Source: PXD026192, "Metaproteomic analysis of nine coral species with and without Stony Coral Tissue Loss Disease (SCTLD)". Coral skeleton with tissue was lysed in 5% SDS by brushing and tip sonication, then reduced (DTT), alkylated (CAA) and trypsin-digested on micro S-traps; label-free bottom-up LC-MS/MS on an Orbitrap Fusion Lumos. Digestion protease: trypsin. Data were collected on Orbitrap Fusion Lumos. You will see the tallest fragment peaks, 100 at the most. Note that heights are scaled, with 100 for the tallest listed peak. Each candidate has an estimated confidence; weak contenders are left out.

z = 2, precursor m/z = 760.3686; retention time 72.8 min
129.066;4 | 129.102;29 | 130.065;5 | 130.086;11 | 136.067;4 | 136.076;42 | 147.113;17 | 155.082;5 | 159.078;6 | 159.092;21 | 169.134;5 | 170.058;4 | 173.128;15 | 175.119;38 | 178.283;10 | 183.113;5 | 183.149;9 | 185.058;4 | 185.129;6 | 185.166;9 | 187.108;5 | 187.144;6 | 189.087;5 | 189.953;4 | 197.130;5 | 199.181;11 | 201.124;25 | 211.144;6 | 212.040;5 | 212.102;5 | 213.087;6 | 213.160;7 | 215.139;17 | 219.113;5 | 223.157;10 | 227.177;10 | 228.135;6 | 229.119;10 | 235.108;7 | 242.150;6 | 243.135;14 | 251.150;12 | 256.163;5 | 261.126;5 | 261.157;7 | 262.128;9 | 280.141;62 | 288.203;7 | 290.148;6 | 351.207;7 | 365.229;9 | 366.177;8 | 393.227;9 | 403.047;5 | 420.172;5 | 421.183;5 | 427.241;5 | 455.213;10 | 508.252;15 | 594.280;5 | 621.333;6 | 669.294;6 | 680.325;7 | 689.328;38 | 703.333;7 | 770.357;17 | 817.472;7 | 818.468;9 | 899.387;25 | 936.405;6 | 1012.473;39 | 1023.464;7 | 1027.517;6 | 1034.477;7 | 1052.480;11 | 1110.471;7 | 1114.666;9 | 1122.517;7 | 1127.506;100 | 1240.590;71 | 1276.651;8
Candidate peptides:
#1 AAHLDIETFTMDR, probability 99%
PTMs: none | Formula: C65H102N18O22S | Mass error: +5.9 ppm | Explained intensity: 55% | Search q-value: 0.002 | Precursor neutral mass: 1518.723 Da
Peaks accounted for:
mz,ion
175.12,y1
201.12,int LD-CO
215.14,int IE-CO
223.16,int HL-CO
229.12,int LD
243.14,int IE
251.15,int HL
262.13,b3-H2O
280.14,b3
290.15,y2
365.23,a4
366.18,int HLD
393.23,b4
421.18,y3
508.25,b5
621.33,b6
669.29,y5
680.33,y11-H2O++
689.33,y11++
770.36,y6
899.39,y7
1012.47,y8
1110.47,y9-NH3
1127.51,y9
1240.59,y10